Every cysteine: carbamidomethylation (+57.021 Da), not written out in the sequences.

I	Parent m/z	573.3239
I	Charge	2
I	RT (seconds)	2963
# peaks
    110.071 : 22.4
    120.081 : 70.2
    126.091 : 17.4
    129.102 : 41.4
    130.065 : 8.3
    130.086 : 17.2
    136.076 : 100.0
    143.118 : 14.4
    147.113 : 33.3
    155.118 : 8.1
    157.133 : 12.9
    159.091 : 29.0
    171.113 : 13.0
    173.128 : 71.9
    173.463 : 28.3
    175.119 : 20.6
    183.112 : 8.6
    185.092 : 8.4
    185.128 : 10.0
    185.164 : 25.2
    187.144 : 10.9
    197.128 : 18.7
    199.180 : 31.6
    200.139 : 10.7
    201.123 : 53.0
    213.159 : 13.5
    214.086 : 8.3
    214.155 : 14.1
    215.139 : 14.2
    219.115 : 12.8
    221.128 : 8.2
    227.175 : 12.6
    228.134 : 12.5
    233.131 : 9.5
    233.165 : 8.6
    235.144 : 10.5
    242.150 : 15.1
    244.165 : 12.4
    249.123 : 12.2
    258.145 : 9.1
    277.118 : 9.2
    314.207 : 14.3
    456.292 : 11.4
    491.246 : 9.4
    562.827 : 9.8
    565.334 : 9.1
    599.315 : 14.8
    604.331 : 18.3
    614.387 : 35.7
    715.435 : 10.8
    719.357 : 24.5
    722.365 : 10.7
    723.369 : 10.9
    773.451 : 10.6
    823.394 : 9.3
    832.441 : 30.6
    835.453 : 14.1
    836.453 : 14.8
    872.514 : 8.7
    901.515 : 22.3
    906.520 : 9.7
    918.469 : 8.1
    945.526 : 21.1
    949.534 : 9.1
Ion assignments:
y1-18 129.102
y1-17 130.086
y1 147.113
a2 173.128
b2-18 183.112
b2 201.123
b3 314.207
y4 491.246
y5 604.331
y6 719.357
y7 832.441
y8 945.526
Peptide: SLILDITQDK
Conf.: very strong
PTMs: none; Elemental formula: C50H88N12O18; Mass error: -0.6 ppm; Intensity explained: 28%; Residues the ladder does not order: S1-L2, T7-D9

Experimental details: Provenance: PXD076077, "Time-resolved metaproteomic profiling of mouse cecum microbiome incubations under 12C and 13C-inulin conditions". Enzyme used for proteolysis: trypsin. Which instrument and fragmentation? Orbitrap Fusion and HCD.